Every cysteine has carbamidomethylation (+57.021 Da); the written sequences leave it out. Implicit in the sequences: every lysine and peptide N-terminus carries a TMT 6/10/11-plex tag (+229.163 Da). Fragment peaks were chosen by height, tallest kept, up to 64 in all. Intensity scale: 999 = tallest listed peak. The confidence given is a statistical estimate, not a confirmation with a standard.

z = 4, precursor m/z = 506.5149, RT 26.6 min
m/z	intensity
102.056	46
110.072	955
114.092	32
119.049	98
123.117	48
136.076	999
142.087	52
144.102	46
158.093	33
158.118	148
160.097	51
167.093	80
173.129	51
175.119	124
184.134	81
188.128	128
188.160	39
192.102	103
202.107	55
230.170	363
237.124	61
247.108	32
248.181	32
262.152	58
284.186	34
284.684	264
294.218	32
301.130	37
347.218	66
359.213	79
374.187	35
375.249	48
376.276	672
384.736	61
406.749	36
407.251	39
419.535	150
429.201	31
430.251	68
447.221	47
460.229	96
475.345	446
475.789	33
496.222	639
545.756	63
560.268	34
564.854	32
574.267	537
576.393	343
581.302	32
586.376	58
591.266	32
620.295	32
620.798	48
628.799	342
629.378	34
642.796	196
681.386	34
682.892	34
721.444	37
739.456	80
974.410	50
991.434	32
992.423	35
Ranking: none found

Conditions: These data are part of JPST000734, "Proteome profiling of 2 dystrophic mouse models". Sample species: Mus musculus. The sample: strain: C57BL/6 background; material: tibialis anterior muscle; health: mixed: healthy and Duchenne muscular dystrophy models; time: 16 weeks of age; multiplexed genotypes: wild type, mdx, mdx52 (3 mice each); fraction: IEF fraction 60. The sample was digested using trypsin. Note that the data were acquired on Q Exactive with HCD fragmentation.